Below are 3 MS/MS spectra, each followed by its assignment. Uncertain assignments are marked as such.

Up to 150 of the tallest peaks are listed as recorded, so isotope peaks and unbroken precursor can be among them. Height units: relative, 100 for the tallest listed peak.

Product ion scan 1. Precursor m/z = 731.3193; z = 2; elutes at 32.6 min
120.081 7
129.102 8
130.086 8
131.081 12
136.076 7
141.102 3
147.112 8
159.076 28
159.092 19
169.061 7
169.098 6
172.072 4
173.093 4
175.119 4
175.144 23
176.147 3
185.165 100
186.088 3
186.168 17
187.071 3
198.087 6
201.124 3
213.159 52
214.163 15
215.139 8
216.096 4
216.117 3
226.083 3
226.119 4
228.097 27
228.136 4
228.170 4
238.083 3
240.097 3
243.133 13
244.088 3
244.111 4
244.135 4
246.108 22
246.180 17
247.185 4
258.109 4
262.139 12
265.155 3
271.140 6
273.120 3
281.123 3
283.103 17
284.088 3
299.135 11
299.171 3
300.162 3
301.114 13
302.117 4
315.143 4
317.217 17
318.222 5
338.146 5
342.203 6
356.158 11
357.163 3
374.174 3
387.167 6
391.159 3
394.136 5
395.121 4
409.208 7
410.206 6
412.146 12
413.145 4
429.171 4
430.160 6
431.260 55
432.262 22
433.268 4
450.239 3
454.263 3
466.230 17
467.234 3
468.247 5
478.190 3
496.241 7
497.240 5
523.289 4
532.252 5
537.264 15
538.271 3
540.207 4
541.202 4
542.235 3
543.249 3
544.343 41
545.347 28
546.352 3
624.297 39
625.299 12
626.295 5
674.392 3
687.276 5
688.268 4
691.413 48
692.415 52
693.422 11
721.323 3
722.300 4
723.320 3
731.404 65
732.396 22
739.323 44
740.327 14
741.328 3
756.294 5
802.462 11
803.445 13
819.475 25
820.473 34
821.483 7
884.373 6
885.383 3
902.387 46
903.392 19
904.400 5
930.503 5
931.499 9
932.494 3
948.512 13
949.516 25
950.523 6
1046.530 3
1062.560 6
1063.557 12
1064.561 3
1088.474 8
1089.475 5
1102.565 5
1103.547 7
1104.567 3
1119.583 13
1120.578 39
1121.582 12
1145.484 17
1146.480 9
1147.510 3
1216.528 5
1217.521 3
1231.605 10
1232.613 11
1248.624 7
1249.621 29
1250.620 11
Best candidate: TGSAGWYN(deam)SAGFDK [very strong, 99%]
Order taken from the database: T1-G2
Peak labels: 120.081: imm F, 129.102: y1-18, 130.086: y1-17, 131.081: a2, 136.076: imm Y, 147.112: y1, 159.076: b2, 159.092: imm W, 198.087: internal GSA-18, 216.096: internal GSA, 228.097: b3-18, 246.108: b3, 262.139: y2, 273.120: internal GSAG, 299.135: b4-18, 315.143: internal AGW, 356.158: b5-18, 357.163: b5-18 13C, 391.159: internal AGFD, 409.208: y3, 466.230: y4, 467.234: y4 13C, 537.264: y5, 538.271: y5 13C, 542.235: b6-18, 624.297: y6, 625.299: y6 13C, 721.323: y7-18, 722.300: precursor-18^2, 723.320: b7, 739.323: y7, 740.327: y7 13C, 741.328: y7 13C2, 884.373: y8-18, 885.383: y8-18 13C, 902.387: y8, 903.392: y8 13C, 904.400: y8 13C2, 1088.474: y9, 1089.475: y9 13C, 1145.484: y10, 1146.480: y10 13C, 1216.528: y11, 1217.521: y11 13C

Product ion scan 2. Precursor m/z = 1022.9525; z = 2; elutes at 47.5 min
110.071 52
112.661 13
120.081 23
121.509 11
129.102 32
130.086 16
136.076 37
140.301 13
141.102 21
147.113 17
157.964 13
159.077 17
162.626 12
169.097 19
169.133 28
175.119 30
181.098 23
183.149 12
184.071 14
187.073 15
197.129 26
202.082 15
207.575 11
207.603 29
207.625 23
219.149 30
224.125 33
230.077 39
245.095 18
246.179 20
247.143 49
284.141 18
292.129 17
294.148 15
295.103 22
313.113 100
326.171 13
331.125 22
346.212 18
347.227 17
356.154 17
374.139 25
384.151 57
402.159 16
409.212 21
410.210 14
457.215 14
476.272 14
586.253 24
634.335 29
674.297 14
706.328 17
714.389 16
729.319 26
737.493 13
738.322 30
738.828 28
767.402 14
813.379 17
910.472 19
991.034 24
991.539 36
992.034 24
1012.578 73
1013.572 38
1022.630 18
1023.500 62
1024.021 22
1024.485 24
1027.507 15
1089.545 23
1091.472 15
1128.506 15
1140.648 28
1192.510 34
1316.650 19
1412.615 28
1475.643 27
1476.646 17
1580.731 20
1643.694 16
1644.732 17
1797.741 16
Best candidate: N(deam)NTAPAPWTYDNIEYM(ox)K [moderate, 75%]; alternatively NN(deam)TAPAPWTYDNIEYM(ox)K [very weak, 20%]
These differ only in where the modification sits.
Peak labels under the best match: 129.102: y1-18, 130.086: y1-17, 136.076: imm Y, 147.113: y1, 202.082: a2, 230.077: b2, 294.148: y2, 313.113: b3-18, 331.125: b3, 384.151: b4-18, 402.159: b4, 457.215: y3, 586.253: y4, 706.328: y11-64^2, 729.319: y11-18^2, 738.322: y11^2, 738.828: y11^2 13C, 813.379: y6, 1091.472: y8, 1192.510: y9, 1475.643: y11, 1476.646: y11 13C

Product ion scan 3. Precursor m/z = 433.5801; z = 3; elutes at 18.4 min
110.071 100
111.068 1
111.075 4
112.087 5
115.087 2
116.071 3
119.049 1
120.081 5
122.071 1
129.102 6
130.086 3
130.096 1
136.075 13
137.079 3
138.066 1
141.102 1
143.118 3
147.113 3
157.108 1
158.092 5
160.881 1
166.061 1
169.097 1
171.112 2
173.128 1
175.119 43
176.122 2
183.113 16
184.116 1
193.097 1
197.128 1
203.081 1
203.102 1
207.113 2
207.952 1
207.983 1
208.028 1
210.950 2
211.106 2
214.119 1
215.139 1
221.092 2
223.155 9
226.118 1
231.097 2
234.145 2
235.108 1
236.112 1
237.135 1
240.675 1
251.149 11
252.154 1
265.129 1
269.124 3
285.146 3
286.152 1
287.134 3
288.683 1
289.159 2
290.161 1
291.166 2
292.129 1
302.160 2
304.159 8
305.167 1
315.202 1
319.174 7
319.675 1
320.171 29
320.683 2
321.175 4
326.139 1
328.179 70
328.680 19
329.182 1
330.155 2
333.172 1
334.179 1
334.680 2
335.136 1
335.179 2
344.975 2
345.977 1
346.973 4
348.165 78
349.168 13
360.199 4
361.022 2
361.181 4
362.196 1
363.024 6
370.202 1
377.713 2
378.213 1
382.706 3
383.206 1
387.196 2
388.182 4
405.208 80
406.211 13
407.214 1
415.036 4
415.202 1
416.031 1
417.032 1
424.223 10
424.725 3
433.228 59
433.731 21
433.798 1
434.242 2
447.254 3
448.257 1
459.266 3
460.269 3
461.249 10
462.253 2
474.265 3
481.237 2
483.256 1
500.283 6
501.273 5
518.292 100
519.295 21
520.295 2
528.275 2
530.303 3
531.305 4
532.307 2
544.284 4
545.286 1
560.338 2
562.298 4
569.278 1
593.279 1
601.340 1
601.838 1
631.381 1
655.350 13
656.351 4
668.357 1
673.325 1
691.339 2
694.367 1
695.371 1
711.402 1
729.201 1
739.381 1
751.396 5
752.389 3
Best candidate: PARPM(ox)VAIVGGSK [weak, 55%]
Peak labels: 112.087: imm R-17, 129.102: y1-18, 130.086: y1-17, 141.102: a2, 147.113: y1, 169.097: b2, 234.145: y2, 285.146: b5^2, 291.166: y3, 334.680: b6^2, 335.179: b6^2 13C, 370.202: b7^2, 447.254: y5, 448.257: y5 13C, 560.338: y6, 569.278: b5, 601.340: y12^2, 601.838: y12^2 13C, 631.381: y7, 668.357: b6, 739.381: b7

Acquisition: Digest: trypsin. Run on Q Exactive, fragmented with HCD.